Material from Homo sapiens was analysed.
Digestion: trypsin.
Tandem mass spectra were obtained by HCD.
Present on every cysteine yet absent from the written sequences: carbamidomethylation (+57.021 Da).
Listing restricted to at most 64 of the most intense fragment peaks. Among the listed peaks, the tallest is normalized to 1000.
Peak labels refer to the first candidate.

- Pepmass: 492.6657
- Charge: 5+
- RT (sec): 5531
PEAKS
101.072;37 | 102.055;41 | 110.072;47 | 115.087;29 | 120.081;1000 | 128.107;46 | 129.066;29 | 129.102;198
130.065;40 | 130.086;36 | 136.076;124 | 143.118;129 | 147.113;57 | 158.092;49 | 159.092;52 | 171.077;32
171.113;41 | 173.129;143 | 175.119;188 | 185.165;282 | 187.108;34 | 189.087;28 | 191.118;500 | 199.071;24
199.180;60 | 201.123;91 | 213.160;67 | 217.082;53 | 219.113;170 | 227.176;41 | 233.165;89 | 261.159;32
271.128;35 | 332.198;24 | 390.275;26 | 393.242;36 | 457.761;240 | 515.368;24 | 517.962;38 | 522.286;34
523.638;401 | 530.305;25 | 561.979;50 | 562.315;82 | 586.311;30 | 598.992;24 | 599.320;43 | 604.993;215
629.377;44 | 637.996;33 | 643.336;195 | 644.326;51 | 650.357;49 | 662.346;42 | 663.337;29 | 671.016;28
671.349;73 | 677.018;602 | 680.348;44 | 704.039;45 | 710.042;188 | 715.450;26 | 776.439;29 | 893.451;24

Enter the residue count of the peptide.
Residues: 20.

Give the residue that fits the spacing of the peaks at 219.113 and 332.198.
Delta = 113.085; match: leucine or isoleucine (L/I) (residue mass 113.084).

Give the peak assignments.
y1 175.119; y4 530.305; y5 629.377; y6++ 393.242; y7++ 457.761; y8++ 522.286; y9++ 586.311; y10++ 650.357; y12+++ 523.638; y13+++ 561.979; y14+++ 604.993; y15+++ 643.336; y16+++ 677.018; y17+++ 710.042; b2 219.113; b3 332.198; y1-NH3 158.092; y12-NH3++ 776.439; a2 191.118; int VT-CO 173.129; int IV-CO 185.165; int TD-CO 189.087; int TD-H2O 199.071; int VT 201.123; int IV 213.160; int TD 217.082; int FI-CO 233.165; int FI 261.159; immonium Q 101.072; immonium E 102.055; immonium F 120.081; y13+++ 13C 562.315

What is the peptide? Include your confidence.
AFIVTDEDIRKQEERVQQVR
Conf.: 99%